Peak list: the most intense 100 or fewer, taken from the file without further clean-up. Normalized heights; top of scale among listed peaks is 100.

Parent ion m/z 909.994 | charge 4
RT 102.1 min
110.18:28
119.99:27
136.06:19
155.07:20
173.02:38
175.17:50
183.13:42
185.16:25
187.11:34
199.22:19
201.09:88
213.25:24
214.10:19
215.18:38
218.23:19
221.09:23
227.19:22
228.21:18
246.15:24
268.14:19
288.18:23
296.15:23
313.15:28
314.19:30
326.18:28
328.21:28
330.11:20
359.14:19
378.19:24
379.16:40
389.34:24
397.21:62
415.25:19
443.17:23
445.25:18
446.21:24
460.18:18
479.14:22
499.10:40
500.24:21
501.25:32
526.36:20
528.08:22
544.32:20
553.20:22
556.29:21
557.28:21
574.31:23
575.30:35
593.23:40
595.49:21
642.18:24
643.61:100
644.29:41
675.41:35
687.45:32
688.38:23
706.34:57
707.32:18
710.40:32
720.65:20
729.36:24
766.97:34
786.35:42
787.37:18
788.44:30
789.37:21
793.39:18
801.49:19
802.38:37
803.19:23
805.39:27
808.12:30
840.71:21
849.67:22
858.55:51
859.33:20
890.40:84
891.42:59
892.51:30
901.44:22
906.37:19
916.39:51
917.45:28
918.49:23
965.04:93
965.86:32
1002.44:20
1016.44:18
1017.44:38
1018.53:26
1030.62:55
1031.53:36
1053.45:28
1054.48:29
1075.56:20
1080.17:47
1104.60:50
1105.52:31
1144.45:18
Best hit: EALTFDDVLLVPAHSTVLPNTADLSTQLTK[Carbamidomethyl]TIR
Confidence in the match: fair
What each peak is: 110.18 = H immonium | 119.99 = F immonium | 173.02 = a2 | 175.17 = y1 | 201.09 = b2 | 288.18 = y2 | 296.15 = b3-H2O | 314.19 = b3 | 389.34 = y3 | 397.21 = b4-H2O | 415.25 = b4 | 556.29 = y4-H2O | 557.28 = y4-NH3 | 574.31 = y4 | 643.61 = y17+++ | 675.41 = y5 | 706.34 = y19+++ | 788.44 = y6 | 808.12 = y22+++ | 858.55 = y15++ | 916.39 = y25+++ or y7 | 965.04 = y17++ | 1104.60 = y9 | 1105.52 = y9 isotope

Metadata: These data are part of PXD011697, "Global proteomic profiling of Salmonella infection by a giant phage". The sample was taken from Salmonella phage SPN3US. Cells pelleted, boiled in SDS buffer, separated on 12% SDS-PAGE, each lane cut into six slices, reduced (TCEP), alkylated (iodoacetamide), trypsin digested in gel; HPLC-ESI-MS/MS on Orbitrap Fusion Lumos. The sample: material: cells; medium: M9CA medium with glucose. The peptides come from proteins digested with trypsin. The instrument was Orbitrap Fusion Lumos. Expect fragment mass errors of up to 0.5 m/z.